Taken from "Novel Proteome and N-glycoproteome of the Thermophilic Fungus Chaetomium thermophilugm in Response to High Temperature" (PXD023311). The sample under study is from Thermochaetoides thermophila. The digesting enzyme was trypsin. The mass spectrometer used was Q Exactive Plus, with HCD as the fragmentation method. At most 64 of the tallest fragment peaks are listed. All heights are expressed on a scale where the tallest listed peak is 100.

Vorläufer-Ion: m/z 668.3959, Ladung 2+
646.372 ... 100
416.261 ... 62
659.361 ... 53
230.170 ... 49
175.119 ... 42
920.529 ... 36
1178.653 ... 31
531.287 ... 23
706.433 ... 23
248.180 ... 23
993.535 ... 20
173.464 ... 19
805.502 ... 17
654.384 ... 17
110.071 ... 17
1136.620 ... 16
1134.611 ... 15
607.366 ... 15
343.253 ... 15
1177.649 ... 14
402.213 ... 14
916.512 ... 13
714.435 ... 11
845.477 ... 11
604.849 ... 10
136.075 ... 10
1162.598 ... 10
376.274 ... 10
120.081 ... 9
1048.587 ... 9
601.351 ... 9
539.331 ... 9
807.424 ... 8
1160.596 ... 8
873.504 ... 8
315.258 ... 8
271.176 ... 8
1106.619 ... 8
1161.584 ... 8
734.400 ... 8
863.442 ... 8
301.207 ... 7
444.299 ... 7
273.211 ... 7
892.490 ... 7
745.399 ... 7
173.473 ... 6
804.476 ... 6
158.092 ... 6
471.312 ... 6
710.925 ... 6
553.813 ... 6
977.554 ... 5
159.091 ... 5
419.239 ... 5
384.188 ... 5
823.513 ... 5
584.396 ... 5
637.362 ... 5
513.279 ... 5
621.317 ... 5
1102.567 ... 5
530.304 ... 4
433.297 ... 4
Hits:
1. (tmt)-LTYVVDGALR: 99%
Molecular formula: C58[13C]4H103N14[15N]O17 | Calculated mass: 1334.7761 Da | Explained intensity: 40% | Protein match: FAD-binding PCMH-type domain-containing protein (CTHT_0069200, G0SH96) | Location: 525-534 | Organism: Chaetomium thermophilum
Fragment ions: 416.26 [y4] | 230.17 [cleaved tag] | 175.12 [y1] | 920.53 [b6] | 531.29 [y5] | 706.43 [b4] | 993.54 [y9] | 805.50 [b5] | 607.37 [b3] | 343.25 [b1] | 136.08 [Imm-Y] | 1048.59 [b8] | 315.26 [a1] | 271.18 [y2-17] | 444.30 [b2] | 892.49 [y8] | 158.09 [y1-17] | 977.55 [b7] | 513.28 [y5-18]